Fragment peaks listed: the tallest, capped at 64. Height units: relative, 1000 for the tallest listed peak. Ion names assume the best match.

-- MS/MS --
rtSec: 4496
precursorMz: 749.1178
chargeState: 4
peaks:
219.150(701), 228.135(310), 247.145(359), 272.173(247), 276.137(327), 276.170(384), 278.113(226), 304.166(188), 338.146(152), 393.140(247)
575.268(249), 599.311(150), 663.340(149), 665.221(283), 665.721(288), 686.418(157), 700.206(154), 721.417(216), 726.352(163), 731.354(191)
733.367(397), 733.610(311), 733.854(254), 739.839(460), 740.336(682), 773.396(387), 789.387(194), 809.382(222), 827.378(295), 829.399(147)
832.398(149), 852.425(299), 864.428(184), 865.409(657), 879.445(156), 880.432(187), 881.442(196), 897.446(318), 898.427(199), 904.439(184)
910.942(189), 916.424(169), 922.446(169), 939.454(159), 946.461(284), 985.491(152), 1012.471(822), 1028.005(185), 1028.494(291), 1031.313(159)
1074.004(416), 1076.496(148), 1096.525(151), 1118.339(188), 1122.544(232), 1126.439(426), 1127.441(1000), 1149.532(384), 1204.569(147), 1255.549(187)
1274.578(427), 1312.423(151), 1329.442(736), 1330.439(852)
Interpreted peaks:
y6 663.340
y8 865.409
y9 1012.471
y10 1149.532
y10^2 575.268
y14^2 789.387
y16^2 910.942
y17^2 946.461
y18^2 1028.005
y19^2 1096.525
y19^3 731.354
b7 939.454
b22^3 898.427
b14-H2O^2 864.428
Best hit: M(ox)VH(cam)FLTHYADKIESVHFSDQFSGPK (confidence 25%); else M(ox)VHFLTH(cam)YADKIESVHFSDQFSGPK (confidence 10%)
Observed mass: 2992.442 Da

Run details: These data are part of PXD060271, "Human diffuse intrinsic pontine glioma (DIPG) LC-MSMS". The origin of the sample is Homo sapiens. The digest was prepared with trypsin. Tandem mass spectra were obtained on Q Exactive HF by means of HCD fragmentation.